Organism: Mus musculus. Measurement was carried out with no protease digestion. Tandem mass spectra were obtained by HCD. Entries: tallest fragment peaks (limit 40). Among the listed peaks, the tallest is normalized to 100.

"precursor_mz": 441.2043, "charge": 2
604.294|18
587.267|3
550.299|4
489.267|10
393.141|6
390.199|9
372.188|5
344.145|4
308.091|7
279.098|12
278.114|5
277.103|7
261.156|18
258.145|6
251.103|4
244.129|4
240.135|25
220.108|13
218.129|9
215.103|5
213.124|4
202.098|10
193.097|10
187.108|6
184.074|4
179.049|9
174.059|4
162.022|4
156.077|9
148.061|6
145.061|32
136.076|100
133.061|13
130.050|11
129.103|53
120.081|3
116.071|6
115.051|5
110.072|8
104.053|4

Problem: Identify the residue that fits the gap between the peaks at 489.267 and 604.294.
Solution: Between the peaks lies a gap of 115.027, matching aspartate (D), for which the residue mass is 115.027.

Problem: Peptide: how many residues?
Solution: Peptide length = 8 residues.

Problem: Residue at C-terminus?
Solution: Asparagine, i.e. N.

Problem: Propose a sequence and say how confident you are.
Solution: GGYDVEKN 99%

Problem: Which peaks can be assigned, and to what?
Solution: 136.076 [imm Y]; 240.135 [internal EK-H2O]; 604.294 [y_5]; 261.156 [y_2]; 133.061 [y_1]; 279.098 [internal YD]; 489.267 [y_4]; 390.199 [y_3]; 258.145 [internal EK]; 393.141 [b_4]; 187.108 [internal DV-CO]; 115.051 [b_2]; 278.114 [b_3]; 215.103 [internal DV]; 372.188 [y_3-H2O]; 251.103 [internal YD-CO]; 244.129 [y_2-NH3]; 344.145 [internal DVE]; 587.267 [y_5-NH3]

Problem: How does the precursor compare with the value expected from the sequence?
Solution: Against the calculated m/z of 441.2036, the error is +1.6 ppm.